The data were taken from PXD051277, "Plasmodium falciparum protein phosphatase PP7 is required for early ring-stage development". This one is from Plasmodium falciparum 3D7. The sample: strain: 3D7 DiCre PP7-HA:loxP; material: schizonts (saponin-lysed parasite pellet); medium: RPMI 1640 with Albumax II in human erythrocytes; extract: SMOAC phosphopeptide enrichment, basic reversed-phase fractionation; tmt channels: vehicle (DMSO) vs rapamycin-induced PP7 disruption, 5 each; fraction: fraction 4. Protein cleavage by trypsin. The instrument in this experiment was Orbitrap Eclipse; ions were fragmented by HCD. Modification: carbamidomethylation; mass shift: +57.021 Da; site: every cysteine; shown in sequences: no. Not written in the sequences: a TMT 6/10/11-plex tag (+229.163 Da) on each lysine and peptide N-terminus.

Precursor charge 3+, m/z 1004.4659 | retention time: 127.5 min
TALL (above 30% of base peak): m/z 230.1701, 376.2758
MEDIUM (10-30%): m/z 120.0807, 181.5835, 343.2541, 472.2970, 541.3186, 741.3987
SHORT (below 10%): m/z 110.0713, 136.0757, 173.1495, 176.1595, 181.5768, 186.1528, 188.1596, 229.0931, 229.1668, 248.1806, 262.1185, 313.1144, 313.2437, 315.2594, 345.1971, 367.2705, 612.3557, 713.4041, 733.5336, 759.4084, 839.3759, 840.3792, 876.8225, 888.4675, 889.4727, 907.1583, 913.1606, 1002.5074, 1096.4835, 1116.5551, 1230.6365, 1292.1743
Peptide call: LES[Phospho]AEFNNIIS[Phospho]CS[Phospho]NETKK
How sure: about even
Could also be: LES[Phospho]AEFNNIISCS[Phospho]NET[Phospho]KK (less likely); LES[Phospho]AEFNNIIS[Phospho]CSNET[Phospho]KK (less likely)
Observed mass: 3010.376 Da
Peak annotations (top candidate):
* 120.08 = immonium F
* 230.17 = intact tag
* 315.26 = a_1
* 343.25 = b_1
* 367.27 = y_2^2
* 376.28 = y_1
* 472.30 = b_2
* 541.32 = b_3-98
* 612.36 = b_4-98
* 733.53 = y_2
* 741.40 = b_5-98
* 839.38 = b_5
* 888.47 = b_6-98
* 889.47 = b_6-98+i
* 1002.51 = b_7-98
* 1116.56 = b_8-98